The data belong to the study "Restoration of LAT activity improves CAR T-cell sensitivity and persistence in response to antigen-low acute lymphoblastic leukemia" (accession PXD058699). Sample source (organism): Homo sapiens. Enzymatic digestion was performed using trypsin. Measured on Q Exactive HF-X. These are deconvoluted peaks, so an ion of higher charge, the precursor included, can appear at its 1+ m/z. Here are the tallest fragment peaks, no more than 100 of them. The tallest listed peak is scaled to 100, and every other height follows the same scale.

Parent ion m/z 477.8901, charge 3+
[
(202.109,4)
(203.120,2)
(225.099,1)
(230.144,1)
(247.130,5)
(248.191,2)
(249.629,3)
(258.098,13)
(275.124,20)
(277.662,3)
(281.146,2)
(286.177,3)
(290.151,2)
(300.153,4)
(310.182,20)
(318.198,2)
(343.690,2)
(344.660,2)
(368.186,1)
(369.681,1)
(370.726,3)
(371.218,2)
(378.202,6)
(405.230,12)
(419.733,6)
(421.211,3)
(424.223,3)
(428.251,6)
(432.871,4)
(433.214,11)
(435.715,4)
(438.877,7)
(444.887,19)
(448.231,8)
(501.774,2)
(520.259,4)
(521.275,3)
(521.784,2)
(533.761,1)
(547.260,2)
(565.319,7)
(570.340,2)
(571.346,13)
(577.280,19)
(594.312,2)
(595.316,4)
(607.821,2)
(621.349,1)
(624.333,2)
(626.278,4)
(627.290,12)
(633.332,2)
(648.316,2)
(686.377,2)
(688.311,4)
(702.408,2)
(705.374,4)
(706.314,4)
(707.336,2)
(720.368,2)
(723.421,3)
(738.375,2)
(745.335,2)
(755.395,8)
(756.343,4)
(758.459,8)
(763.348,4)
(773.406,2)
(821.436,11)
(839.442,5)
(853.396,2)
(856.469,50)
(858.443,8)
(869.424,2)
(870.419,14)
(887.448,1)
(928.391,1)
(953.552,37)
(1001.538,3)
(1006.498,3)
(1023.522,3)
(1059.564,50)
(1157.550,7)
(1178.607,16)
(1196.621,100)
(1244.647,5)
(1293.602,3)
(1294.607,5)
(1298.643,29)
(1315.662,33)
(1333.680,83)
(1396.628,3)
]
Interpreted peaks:
y2: 310.182
y4: 571.346
y4++: 286.177
y5: 686.377
y5++: 343.690
y9: 1157.550
y10: 1294.607
b2: 275.124
b5++: 290.151
b10++: 626.278
y3-H2O: 421.211
y4-NH3++: 277.662
y6-H3PO4: 755.395
y6-H3PO4++: 378.202
y7-H3PO4: 870.419
y7-H3PO4++: 435.715
y8-H3PO4++: 501.774
y9-H3PO4: 1059.564
y10-H3PO4: 1196.621
b5-H2O++: 281.146
b6-H3PO4: 648.316
b7-H3PO4: 763.348
b8-H3PO4++: 448.231
b10-H3PO4++: 577.280
a2: 247.130
Likeliest peptide: HHGK[Label:2H(4)]DS[Phospho]DK[Label:2H(4)]EER[Label:13C(6)]
Reliability: very high, 99%
Chemical formula: C47[13C]6H77[2H]8N20O24P; Error: -0.1 ppm; Share of listed intensity explained: 38%; Backbone bonds with an ion: 7 of 10; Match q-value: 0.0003; Protein match: Ras-responsive element-binding protein 1 (RREB1, Q92766); Taxon: Homo sapiens; Stretches of unproven order: G3-D5, K8-E9